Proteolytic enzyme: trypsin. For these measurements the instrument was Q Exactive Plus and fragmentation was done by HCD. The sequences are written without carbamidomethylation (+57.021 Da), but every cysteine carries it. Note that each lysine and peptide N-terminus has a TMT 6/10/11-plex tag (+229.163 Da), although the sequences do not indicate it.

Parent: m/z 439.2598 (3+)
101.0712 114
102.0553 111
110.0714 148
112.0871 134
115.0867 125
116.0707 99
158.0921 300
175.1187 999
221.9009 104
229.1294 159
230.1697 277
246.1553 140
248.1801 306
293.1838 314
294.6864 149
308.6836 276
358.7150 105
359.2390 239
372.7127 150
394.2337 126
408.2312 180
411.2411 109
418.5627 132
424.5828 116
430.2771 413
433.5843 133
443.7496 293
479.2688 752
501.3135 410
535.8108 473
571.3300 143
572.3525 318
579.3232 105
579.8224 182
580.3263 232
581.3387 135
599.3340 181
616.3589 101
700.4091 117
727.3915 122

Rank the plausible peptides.
* RTEQAAALAR (prob. 99%)

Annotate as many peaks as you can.
* 175.1187 = y1+
* 246.1553 = y2+
* 359.2390 = y3+
* 430.2771 = y4+
* 501.3135 = y5+
* 572.3525 = y6+
* 700.4091 = y7+
* 616.3589 = b3+
* 308.6836 = b3++
* 372.7127 = b4++
* 408.2312 = b5++
* 443.7496 = b6++
* 479.2688 = b7++
* 535.8108 = b8++
* 571.3300 = b9++
* 158.0921 = y1-NH3+
* 229.1294 = y2-NH3+
* 599.3340 = b3-NH3+
* 727.3915 = b4-NH3+
* 433.5843 = prec-NH3+++
* 101.0712 = Imm-Q
* 102.0553 = Imm-E
* 112.0871 = Imm-R-NH3
* 230.1697 = tag ion